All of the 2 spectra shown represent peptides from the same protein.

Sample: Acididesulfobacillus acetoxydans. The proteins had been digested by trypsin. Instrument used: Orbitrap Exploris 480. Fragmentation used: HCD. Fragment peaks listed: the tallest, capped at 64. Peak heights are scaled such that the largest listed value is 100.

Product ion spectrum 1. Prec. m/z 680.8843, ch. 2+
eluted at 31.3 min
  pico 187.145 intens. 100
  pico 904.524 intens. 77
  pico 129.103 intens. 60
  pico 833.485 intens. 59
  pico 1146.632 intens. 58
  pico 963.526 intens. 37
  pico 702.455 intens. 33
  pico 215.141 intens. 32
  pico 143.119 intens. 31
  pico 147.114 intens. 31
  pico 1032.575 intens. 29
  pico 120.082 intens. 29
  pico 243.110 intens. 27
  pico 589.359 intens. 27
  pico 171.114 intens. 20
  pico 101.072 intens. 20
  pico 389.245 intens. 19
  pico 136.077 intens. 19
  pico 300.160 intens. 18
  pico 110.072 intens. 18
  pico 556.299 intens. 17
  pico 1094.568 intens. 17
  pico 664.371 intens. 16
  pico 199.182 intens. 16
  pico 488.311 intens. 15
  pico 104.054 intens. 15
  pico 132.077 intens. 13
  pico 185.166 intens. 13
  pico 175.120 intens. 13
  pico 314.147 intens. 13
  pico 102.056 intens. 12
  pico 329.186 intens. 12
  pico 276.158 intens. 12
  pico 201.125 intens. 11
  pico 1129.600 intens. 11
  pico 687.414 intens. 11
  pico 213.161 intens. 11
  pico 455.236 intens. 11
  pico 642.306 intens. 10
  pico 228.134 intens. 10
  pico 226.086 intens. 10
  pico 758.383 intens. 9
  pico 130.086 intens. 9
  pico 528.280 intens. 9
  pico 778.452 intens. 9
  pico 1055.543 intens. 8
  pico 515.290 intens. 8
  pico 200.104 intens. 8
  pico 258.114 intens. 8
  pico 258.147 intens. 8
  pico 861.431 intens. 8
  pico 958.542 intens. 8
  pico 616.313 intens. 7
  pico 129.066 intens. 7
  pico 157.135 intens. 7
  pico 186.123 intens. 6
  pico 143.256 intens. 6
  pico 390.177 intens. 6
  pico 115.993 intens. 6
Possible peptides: {"TLNQAMLTVLEK": "very high, 99%"}
Ion assignments: y1 = 147.114 | y2 = 276.158 | y3 = 389.245 | y4 = 488.311 | y5 = 589.359 | y6 = 702.455 | y7 = 833.485 | y8 = 904.524 | y9 = 1032.575 | y10 = 1146.632 | b2 = 215.141 | b3 = 329.186 | b5 = 528.280 | y1-18 = 129.103 | y1-17 = 130.086 | y2-18 = 258.147 | y10-17 = 1129.600 | b6-17 = 642.306 | a2 = 187.145 | int. VL-28 = 185.166 | int. QA = 200.104 | int. TV = 201.125 | int. VL = 213.161 | int. LN = 228.134 | int. NQ = 243.110 | int. NQA = 314.147 | immonium Q = 101.072 | immonium E = 102.056 | immonium M = 104.054

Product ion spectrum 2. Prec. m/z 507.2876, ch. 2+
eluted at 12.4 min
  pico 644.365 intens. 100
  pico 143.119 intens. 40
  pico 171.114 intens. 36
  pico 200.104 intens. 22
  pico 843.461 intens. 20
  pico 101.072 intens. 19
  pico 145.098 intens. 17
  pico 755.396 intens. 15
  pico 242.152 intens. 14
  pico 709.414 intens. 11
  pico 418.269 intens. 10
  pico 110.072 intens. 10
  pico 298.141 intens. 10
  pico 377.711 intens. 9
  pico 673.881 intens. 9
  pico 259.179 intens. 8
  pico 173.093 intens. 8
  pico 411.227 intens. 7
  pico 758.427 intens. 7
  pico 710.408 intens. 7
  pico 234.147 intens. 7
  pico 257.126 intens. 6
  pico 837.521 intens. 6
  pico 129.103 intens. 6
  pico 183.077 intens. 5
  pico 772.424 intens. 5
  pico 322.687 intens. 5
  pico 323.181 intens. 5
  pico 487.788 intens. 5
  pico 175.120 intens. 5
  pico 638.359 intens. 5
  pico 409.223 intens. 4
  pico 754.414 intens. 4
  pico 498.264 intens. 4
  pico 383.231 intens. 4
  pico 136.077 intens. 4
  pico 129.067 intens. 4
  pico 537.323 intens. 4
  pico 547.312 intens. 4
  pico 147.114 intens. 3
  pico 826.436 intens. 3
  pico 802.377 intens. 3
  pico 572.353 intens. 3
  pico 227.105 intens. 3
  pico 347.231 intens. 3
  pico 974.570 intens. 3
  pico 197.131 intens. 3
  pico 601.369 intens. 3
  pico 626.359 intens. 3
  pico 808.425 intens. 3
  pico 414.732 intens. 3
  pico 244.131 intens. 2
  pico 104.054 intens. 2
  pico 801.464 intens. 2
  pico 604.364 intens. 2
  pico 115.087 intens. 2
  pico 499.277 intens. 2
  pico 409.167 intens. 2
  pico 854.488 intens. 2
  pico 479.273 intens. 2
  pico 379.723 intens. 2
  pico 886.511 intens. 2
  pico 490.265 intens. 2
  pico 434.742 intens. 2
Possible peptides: {"GLAQPEALSK": "very high, 99%"}
Ion assignments: y1 = 147.114 | y2 = 234.147 | y3 = 347.231 | y4 = 418.269 | y5 = 547.312 | y6 = 644.365 | y6^2+ = 322.687 | y7 = 772.424 | y8 = 843.461 | b2 = 171.114 | b3 = 242.152 | y1-18 = 129.103 | y6-18 = 626.359 | y7-18 = 754.414 | y7-17 = 755.396 | y7-18^2+ = 377.711 | y8-17 = 826.436 | a2 = 143.119 | int. AQ = 200.104 | int. PE = 227.105 | int. PEA = 298.141 | int. PEAL = 411.227 | immonium Q = 101.072

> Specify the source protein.
UDP-N-acetylglucosamine--N-acetylmuramyl-(pentapeptide) pyrophosphoryl-undecaprenol N-acetylglucosamine transferase (murG, A0A8S0W573).

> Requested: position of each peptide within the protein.
TLNQAMLTVLEK (201-212), GLAQPEALSK (349-358).

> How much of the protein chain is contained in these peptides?
They account for 22 of the protein's 369 residues (6%).